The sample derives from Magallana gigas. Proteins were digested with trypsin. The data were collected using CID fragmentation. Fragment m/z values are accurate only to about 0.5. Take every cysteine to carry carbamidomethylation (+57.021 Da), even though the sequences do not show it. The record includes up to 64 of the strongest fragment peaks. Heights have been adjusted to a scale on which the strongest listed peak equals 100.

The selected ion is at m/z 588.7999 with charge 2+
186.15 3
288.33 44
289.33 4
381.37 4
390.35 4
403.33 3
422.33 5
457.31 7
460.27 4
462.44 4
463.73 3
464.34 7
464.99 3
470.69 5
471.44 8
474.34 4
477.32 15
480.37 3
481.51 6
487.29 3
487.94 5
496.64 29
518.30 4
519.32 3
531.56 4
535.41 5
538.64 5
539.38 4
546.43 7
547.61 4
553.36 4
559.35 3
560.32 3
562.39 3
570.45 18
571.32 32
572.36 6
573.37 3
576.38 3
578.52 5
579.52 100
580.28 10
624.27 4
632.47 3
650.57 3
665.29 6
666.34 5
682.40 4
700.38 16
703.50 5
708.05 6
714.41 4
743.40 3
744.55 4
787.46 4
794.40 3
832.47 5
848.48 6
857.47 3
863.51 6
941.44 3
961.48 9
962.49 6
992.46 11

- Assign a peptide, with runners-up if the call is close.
  AICELLSENK, high

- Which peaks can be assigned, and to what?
  - 390.35: y3
- 460.27: y4-NH3
- 474.34: b4
- 477.32: y4
- 496.64: y8++
- 579.52: prec-H2O++
- 682.40: b6-H2O
- 700.38: b6
- 703.50: y6
- 787.46: b7
- 832.47: y7
- 992.46: y8

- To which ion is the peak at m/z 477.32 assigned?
  The peak at m/z 477.32 is y4: the last 4 residues (SENK), charge 1+.

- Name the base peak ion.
  Ion: prec-H2O++. m/z: 579.52. Corresponds to the whole peptide after loss of water.

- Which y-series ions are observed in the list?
  y3, y4, y6, y7 and y8.

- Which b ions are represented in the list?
  b4, b6 and b7.